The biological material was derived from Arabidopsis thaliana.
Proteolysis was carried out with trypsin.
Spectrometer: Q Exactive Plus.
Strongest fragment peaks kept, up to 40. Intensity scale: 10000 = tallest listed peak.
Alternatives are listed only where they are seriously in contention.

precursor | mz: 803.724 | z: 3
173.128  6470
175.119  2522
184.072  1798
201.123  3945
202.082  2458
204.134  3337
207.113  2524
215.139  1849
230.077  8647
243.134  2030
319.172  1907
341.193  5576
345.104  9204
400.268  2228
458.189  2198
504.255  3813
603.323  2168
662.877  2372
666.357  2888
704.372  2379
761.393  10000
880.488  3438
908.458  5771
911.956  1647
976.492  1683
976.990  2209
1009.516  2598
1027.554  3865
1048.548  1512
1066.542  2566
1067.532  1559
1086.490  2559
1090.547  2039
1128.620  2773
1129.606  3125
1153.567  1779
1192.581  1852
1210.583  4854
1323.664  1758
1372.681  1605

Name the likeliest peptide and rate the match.
NDDLEELKELGSGTFGTVYHGK - confident, 99%

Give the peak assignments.
761.393	y7
345.104	b3
230.077	b2
173.128	int. TV-CO
908.458	y8
341.193	y3
1210.583	y12
201.123	int. TV
504.255	y4
204.134	y2
1009.516	y9
1086.490	b9
202.082	a2
704.372	y6
976.990	y18++ isotope
458.189	b4
603.323	y5
1090.547	y20++
243.134	int. LE
1192.581	y12-H2O
215.139	int. LE-CO
1153.567	y11
1323.664	y13
976.492	y18++

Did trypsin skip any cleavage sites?
Missed sites: 1, after K8.

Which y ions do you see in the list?
y2, y3, y4, y5, y6, y7, y8, y9, y11, y12, y13, y18 and y20.